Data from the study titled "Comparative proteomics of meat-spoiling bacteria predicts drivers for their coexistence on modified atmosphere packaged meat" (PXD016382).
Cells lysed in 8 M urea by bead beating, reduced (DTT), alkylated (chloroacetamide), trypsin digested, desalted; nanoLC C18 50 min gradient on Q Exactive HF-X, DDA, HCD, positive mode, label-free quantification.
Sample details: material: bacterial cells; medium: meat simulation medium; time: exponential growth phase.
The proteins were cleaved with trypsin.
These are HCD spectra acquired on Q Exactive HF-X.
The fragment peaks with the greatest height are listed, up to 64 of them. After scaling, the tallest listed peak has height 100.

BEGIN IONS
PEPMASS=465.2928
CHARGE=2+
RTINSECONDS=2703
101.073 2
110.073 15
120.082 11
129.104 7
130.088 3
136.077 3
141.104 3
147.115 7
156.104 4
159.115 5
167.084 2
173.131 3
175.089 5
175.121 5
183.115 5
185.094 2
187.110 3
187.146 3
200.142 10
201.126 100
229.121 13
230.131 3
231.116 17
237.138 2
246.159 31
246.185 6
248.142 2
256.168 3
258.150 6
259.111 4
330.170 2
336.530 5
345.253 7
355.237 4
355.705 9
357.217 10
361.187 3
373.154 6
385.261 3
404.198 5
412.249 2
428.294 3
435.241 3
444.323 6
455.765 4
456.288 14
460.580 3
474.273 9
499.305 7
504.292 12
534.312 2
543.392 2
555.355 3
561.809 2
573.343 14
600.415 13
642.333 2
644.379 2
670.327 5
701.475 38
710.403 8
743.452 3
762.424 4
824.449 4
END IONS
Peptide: DITGVVVVK
Confidence in the match: 0.99
Modifications: none
Molecular formula: C42H76N10O13
Theoretical neutral mass: 928.5593 Da
Share of listed intensity explained: 40%
Bonds covered: 7 of 8
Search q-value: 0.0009
Species: Leuconostoc gelidum
Observed mass: 928.571 Da
Stretches of unproven order: D1-I2
Peak identities: {"a(2)": 201.126, "parent-H2O 2+": 456.288, "b(2)": 229.121, "y(6)": 600.415, "TGVV internal": 357.217, "y(3)": 345.253, "y(1)": 147.115, "y(1)-H2O": 129.104, "TGV internal": 258.150, "y(2)": 246.185, "y(4)": 444.323, "GVVV internal": 355.237, "y(1)-NH3": 130.088, "GVV internal": 256.168, "y(5)": 543.392, "b(3)": 330.170}